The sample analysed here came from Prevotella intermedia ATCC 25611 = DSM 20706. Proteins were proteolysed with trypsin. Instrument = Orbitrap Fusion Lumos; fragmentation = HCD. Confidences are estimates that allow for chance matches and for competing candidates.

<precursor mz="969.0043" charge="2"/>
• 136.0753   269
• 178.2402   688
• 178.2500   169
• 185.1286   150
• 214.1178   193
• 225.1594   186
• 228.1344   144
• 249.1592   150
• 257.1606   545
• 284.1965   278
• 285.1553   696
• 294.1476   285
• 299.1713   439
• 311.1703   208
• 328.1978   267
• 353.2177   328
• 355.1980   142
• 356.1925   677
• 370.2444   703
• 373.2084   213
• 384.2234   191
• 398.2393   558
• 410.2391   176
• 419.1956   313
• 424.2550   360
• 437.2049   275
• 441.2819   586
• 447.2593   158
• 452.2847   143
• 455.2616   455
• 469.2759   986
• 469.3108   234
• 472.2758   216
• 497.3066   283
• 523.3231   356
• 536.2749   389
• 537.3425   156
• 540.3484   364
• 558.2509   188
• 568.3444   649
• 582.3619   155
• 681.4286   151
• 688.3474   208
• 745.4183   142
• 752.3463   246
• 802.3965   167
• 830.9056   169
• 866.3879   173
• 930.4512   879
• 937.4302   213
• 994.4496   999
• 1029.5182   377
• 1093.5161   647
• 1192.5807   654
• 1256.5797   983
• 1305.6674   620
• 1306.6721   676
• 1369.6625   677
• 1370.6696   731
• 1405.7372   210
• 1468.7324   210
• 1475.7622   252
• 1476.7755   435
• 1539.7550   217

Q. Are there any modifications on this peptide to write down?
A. Yes, as follows: methylation on E17 and oxidation on M18.

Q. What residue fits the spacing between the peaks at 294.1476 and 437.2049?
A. The distance between the peaks is 143.0573, which fits the residue mass of glutamate (E) with methylation, 143.0582.

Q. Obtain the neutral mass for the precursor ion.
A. It comes to 1935.994 Da, via (m/z − 1.00728) × 2.

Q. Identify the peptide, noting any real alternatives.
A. LAGGVAVLYVGANSEVE[Methyl]M[Oxidation]K (90%)

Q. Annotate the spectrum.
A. 136.0753 Imm-Y, 185.1286 b2, 214.1178 int(GGV), 228.1344 int(GVA), 284.1965 int(AVL), 285.1553 int(AGGV), 294.1476 y2, 299.1713 b4, 370.2444 a5, 373.2084 y3-CH4SO, 398.2393 b5, 419.1956 y3-H2O, 437.2049 y3, 441.2819 a6, 447.2593 int(AVLY), 469.2759 b6, 472.2758 y4-CH4SO, 536.2749 y4, 540.3484 a7, 568.3444 b7, 681.4286 b8, 688.3474 y6-CH4SO, 752.3463 y6, 802.3965 y7-CH4SO, 866.3879 y7, 930.4512 y9-CH4SO, 937.4302 y8, 994.4496 y9, 1029.5182 y10-CH4SO, 1093.5161 y10, 1192.5807 y11-CH4SO, 1256.5797 y11, 1305.6674 y12-CH4SO, 1306.6721 y12-CH4SO isotope, 1369.6625 y12, 1370.6696 y12 isotope, 1468.7324 y13, 1475.7622 y14-CH4SO, 1476.7755 y14-CH4SO isotope